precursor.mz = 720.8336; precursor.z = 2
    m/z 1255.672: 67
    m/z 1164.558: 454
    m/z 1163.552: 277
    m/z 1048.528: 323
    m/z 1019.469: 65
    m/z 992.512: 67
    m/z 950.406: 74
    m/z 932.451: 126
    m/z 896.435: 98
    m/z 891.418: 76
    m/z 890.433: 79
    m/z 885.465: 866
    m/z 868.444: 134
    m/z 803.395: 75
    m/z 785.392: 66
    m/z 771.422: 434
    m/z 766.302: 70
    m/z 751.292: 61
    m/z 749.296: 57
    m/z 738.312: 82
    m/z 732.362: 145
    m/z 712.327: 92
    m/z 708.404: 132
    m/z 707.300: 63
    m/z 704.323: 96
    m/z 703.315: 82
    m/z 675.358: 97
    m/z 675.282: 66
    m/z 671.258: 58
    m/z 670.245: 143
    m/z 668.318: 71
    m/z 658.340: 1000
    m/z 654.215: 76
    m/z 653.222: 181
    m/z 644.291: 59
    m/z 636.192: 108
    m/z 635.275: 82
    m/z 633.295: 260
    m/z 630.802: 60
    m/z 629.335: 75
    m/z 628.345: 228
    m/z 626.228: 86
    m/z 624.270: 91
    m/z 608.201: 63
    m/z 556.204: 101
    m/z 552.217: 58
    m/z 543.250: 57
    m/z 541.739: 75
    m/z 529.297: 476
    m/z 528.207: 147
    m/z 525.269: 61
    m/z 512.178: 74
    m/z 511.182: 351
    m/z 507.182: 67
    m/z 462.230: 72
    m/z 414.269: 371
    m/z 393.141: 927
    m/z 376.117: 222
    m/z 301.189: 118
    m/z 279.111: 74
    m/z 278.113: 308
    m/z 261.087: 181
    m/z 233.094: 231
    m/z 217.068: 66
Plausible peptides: {"YNDYNIEDLGPK": "confident, 99%"}
Elemental formula: C64H93N15O23
Precursor mass error: -2.9 ppm
Matched intensity: 58%
Cleavages seen: 8 of 11
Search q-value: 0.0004
From protein: Endo-1,4-beta-xylanase Z (xynZ, P10478)
Residues: 686-697
Peak annotations: 261.09 b2-NH3, 278.11 b2, 301.19 y3, 376.12 b3-NH3, 393.14 b3, 414.27 y4, 507.18 int(NDYN), 528.21 a4, 529.30 y5, 556.20 b4, 653.22 b5-NH3, 658.34 y6, 670.25 b5, 712.33 parent-NH3++, 766.30 b6-NH3, 771.42 y7, 868.44 y8-NH3, 885.47 y8, 1048.53 y9, 1163.55 y10

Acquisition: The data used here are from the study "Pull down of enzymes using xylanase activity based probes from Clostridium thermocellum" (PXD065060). The biological source of the sample is Acetivibrio thermocellus DSM 2360. Sample conditions: strain: DSM 2360; material: secretome; medium: MTC medium with cellobiose. The enzyme used for digestion was trypsin. What were the spectra measured on? timsTOF HT.